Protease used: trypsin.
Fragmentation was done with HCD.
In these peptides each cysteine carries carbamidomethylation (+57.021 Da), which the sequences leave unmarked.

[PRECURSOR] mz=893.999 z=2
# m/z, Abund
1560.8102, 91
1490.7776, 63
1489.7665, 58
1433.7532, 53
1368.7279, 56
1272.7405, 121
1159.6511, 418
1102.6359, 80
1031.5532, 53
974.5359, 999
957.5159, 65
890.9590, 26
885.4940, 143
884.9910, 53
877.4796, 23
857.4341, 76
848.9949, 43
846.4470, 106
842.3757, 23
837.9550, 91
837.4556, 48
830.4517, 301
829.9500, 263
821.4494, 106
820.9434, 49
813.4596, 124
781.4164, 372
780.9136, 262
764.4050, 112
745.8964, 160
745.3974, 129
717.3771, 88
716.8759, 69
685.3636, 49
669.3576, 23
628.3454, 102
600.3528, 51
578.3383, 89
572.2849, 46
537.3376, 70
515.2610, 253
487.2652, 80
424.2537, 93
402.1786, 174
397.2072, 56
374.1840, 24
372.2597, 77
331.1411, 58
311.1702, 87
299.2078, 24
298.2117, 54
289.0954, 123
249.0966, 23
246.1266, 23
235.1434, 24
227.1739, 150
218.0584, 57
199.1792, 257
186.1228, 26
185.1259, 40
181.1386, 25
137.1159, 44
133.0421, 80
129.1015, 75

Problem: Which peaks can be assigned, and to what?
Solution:
y(1)-H2O 129.10
immonium C(cam) 133.04
int. IA 185.13
int. GK 186.12
a(2) 199.18
int. GC 218.06
b(2) 227.17
int. AGC 289.10
b(3) 298.21
int. IGK 299.21
int. GCI 331.14
int. PLGE 397.21
int. IAGC 402.18
a(5) 487.27
b(5) 515.26
y(4) 578.34
a(6) 600.35
b(6) 628.35
b(13)++ 669.36
b(7) 685.36
y(12)++ 716.88
y(12)++ M+1 717.38
y(13)++ 745.40
y(13)++ M+1 745.90
y(6) 764.41
y(14)++ 780.91
y(14)++ M+1 781.42
b(8) 813.46
b(15)++ 820.94
y(15)++ 837.46
y(15)++ M+1 837.96
y(7) 877.48
p-H2O++ 884.99
p-NH3++ 885.49
y(8)-NH3 957.52
y(8) 974.54
y(9) 1102.64
y(10) 1159.65
y(11) 1272.74
y(13) 1489.77
y(13) M+1 1490.78
y(14) 1560.81

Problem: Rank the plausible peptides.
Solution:
  LIAGCIGKPLGEQFRK: secure

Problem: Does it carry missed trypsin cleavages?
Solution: 1 altogether: after R15.

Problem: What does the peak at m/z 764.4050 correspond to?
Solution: m/z 764.4050 is labelled y(6), which refers to the last 6 residues (GEQFRK), charge 1+.